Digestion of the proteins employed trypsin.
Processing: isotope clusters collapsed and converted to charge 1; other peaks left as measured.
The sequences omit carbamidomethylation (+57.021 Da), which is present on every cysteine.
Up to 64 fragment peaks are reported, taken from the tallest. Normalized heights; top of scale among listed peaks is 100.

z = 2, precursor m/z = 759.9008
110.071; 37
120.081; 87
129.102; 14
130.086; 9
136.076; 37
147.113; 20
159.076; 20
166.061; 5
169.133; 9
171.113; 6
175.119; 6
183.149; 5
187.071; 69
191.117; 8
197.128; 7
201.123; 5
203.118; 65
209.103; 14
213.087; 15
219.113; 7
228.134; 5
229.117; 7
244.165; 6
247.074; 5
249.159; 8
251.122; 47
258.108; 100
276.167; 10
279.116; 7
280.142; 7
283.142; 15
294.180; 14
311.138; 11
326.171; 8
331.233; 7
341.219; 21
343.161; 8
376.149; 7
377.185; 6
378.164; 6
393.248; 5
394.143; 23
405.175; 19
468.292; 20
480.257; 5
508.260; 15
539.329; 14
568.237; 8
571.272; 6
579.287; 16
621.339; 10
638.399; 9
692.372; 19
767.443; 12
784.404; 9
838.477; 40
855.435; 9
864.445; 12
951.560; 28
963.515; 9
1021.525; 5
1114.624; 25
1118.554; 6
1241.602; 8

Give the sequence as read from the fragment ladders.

The neutral mass calculated from the precursor m/z 759.9008 and charge 2+ is 1517.787 Da.

y series, reading in from the C-terminus, initial value water plus a proton (19.018):
y1 147.113: +128.095 = K
y3 331.233: +184.120 = a gap (could be A + L/I, in either order)
y4 468.292: +137.059 = H
y5 539.329: +71.037 = A
y6 638.399: +99.070 = V
y7 767.443: +129.044 = E
y8 838.477: +71.034 = A
y9 951.560: +113.083 = L/I
y10 1114.624: +163.064 = Y
Delta (MH+ - last y): 404.17 = a gap, not read here

b series, N-terminal end first, starting from the mass of a proton (1.007):
b 187.071: +186.064 = a gap (could be W, or A + D, or E + G, in either order)
b 258.108: +71.037 = A
b 405.175: +147.067 = F
b 568.237: +163.062 = Y

Result: [gap 186.064]AFYLAEVAH[gap 184.120]K, incomplete where a mass is shown. Any L could be I.

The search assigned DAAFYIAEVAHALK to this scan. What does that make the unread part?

186.064: DA, 186.064 by calculation
184.120: AL, 184.121 by calculation
The whole peptide comes to 1517.788 Da, against 1517.787 measured.

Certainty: very high
Peak assignments: 147.113 is y1; 331.233 is y3; 468.292 is y4; 539.329 is y5; 638.399 is y6; 767.443 is y7; 838.477 is y8; 951.560 is y9; 1114.624 is y10; 187.071 is b2; 258.108 is b3; 405.175 is b4; 568.237 is b5; 129.102 is y1-H2O; 130.086 is y1-NH3; 1241.602 is b12-H2O; 159.076 is a2; 171.113 is internal VA; 191.117 is internal AF-CO; 201.123 is internal EV-CO; 209.103 is internal AH; 219.113 is internal AF; 229.117 is internal EV; 280.142 is internal AHA; 283.142 is internal FY-CO; 311.138 is internal FY; 110.071 is imm(H); 120.081 is imm(F); 136.076 is imm(Y)